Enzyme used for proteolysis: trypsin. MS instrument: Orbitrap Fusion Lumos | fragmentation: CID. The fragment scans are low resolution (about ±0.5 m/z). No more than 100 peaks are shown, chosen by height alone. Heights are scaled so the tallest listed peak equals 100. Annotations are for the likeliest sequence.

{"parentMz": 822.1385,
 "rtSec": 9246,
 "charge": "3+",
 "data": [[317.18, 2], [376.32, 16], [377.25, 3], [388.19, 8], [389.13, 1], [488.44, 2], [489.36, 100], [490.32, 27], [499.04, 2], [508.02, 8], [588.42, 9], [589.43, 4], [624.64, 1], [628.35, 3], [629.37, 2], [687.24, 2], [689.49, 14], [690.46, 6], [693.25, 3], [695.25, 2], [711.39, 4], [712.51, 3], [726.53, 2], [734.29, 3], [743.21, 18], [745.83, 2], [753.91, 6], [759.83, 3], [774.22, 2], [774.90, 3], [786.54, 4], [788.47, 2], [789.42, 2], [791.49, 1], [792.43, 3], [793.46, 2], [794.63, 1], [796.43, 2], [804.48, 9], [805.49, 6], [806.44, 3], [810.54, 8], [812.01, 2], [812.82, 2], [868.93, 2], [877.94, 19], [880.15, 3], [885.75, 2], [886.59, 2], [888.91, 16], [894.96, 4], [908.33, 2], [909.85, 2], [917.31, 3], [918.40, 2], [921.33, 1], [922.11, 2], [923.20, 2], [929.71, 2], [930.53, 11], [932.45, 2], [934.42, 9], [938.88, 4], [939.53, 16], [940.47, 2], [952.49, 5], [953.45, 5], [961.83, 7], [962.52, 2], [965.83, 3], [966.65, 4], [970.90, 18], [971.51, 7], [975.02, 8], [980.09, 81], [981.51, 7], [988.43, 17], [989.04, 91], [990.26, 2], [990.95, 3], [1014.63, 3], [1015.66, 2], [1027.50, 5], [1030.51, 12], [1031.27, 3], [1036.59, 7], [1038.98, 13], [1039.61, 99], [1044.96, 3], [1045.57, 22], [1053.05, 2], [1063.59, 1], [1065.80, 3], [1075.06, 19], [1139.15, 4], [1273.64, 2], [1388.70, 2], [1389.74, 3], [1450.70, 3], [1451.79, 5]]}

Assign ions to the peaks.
[(376.32, "y(1) +K[TMT6plex]"), (489.36, "y(2) +L"), (588.42, "y(3) +V"), (689.49, "y(4) +T"), (804.48, "y(5) +D"), (1014.63, "y(7) +PL"), (508.02, "y(7)²⁺"), (743.21, "y(12)²⁺"), (877.94, "y(14)²⁺ +IR"), (934.42, "y(15)²⁺ +I"), (1039.61, "y(17)²⁺ +PL"), (1075.06, "y(18)²⁺ +A"), (317.18, "b(3) +STQ"), (388.19, "b(4) +A"), (711.39, "b(7) +PLI"), (1450.70, "b(14)"), (888.91, "b(17)²⁺ +PLD"), (988.43, "b(19)²⁺ +TV"), (786.54, "y(5)-H2O"), (1030.51, "y(17)-NH3²⁺ or y(17)-H2O²⁺"), (377.25, "y(1) M+1"), (389.13, "b(4) M+1"), (490.32, "y(2) M+1"), (589.43, "y(3) M+1"), (690.46, "y(4) M+1"), (805.49, "y(5) M+1"), (1015.66, "y(7) M+1")]

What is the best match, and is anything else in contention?
STQAPLIIRPDSGNPLDTVLK[TMT6plex]
Posterior probability: 0.99

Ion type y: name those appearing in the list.
y1, y2, y3, y4, y5, y7, y12, y14, y15, y17 and y18.

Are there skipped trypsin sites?
Count: 0.

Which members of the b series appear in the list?
b3, b4, b7, b14, b17 and b19.